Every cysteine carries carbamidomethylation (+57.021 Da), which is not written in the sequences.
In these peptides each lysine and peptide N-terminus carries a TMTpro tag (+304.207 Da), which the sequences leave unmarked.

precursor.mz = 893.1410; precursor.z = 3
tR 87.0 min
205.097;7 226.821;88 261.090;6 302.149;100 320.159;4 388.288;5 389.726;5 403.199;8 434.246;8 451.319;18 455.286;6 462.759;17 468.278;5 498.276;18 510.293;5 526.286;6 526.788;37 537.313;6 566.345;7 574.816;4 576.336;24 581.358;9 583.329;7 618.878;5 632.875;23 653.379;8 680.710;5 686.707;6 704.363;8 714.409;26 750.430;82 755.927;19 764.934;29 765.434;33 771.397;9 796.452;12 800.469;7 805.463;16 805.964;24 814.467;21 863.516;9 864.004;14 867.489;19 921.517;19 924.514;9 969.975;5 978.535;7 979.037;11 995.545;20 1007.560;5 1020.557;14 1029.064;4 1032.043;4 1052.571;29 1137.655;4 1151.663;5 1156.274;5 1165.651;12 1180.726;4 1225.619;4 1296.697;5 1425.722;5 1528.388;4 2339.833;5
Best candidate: GKDNQIYTVVDNTFATPW
Estimated probability: 0.99
PTMs: only the fixed ones
Theoretical neutral mass: 2676.4045 Da
Error: -1.2 ppm
Explained intensity: 42%
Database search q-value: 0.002
Protein: Cys/Met metabolism lyase (PLP-dependent) (Bd1386, Q6MN74)
Position in protein: 196-213
Organism: Bdellovibrio bacteriovorus
Measured neutral mass: 2676.401 Da
Residues the ladder does not order: G1-D3, N4-Q5, F14-A15
What each peak is: 302.149 = y(2), 765.434 = b(8)(2+) 13C, 764.934 = b(8)(2+), 714.409 = b(7)(2+), 805.964 = b(9)-H2O(2+) 13C, 576.336 = b(5)(2+), 632.875 = b(6)(2+), 814.467 = b(9)(2+), 921.517 = b(11)(2+), 755.927 = b(8)-H2O(2+), 805.463 = b(9)-H2O(2+), 864.004 = b(10)(2+), 979.037 = b(12)(2+) 13C, 403.199 = y(3), 978.535 = b(12)(2+), 205.097 = y(1), 455.286 = b(3)(2+), 1151.663 = b(5), 1029.064 = b(13)(2+), 320.159 = internal TFA

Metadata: Proteins were subjected to digestion with trypsin. Measurements were performed with Orbitrap Fusion Lumos as the instrument.